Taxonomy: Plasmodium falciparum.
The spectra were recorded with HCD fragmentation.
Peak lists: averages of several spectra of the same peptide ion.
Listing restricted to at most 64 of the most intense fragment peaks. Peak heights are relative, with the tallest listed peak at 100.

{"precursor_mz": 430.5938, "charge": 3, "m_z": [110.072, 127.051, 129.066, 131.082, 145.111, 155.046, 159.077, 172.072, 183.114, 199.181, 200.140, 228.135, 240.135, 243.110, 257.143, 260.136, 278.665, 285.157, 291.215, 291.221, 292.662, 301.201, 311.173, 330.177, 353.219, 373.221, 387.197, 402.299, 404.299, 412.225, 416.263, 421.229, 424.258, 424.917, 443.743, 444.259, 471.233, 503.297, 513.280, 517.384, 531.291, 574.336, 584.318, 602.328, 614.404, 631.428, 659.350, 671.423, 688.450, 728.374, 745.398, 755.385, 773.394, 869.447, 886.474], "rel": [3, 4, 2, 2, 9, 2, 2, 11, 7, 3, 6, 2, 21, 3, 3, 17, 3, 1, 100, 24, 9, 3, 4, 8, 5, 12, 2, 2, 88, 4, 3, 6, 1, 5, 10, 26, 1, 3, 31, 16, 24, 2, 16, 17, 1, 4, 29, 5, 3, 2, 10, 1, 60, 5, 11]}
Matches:
* [+144.1021]-DLASAGNLLK[+144.1021] (0.99)
Elemental formula: C51[13C]6H100N14[15N]2O17 | Calculated mass: 1288.7594 Da | Explained intensity: 80% | Bond coverage: 9 of 9 | Order taken from the database: none
Ions assigned: 129.066 is int AG; 131.082 is int AS-CO; 145.111 is intact tag; 159.077 is int AS; 172.072 is int GN; 200.140 is int NL-CO; 228.135 is int NL; 243.110 is int AGN; 260.136 is b1; 285.157 is int GNL; 291.215 is y1; 373.221 is b2; 404.299 is y2; 416.263 is a3; 424.917 is p-NH3^3; 444.259 is b3; 503.297 is a4; 513.280 is b4-H2O; 517.384 is y3; 531.291 is b4; 574.336 is a5; 584.318 is b5-H2O; 602.328 is b5; 614.404 is y4-NH3; 631.428 is y4; 659.350 is b6; 671.423 is y5-NH3; 688.450 is y5; 745.398 is a7; 755.385 is b7-H2O; 773.394 is b7; 869.447 is b8-NH3; 886.474 is b8